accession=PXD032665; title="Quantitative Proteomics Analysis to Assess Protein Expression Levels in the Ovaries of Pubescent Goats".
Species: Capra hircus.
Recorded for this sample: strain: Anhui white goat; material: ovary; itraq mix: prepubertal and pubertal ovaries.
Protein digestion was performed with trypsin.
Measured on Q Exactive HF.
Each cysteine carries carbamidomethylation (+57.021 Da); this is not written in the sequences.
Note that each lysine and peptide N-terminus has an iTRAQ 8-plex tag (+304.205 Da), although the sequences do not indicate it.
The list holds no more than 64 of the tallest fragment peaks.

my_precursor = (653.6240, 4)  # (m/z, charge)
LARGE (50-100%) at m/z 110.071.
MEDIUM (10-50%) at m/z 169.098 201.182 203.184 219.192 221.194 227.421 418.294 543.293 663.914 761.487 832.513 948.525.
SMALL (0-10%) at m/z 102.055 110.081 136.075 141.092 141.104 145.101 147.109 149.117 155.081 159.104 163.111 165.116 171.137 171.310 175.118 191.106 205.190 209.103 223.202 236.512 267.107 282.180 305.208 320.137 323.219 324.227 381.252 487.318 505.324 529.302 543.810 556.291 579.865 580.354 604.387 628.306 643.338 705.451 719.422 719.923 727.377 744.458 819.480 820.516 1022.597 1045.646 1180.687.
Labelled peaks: 175.12 (y1) | 761.49 (y4) | 381.25 (y4++) | 832.51 (y5) | 1045.65 (y7) | 579.87 (y8++) | 663.91 (y10++) | 418.29 (b1) | 505.32 (b2) | 604.39 (b3) | 705.45 (b4) | 819.48 (b5) | 948.53 (b6) | 543.29 (b7++) | 643.34 (b9++) | 727.38 (b11++) | 744.46 (y4-NH3) | 719.42 (y11-H2O++) | 719.92 (y11-NH3++) | 487.32 (b2-H2O) | 155.08 (PG internal) | 169.10 (PA internal) | 209.10 (HA internal) | 267.11 (EH internal) | 282.18 (PAL internal) | 102.06 (immonium E) | 110.07 (immonium H)
Candidates: {"ISVTNEHAEPALNVAPGKR": 0.99}
Mods: only the fixed ones
Explained intensity: 59%
Backbone bonds with an ion: 13 of 18
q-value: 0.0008
Precursor neutral mass: 2610.467 Da
Order not fixed by the main ion series: A8-E9, P10-A11, N13-V14, P16-K18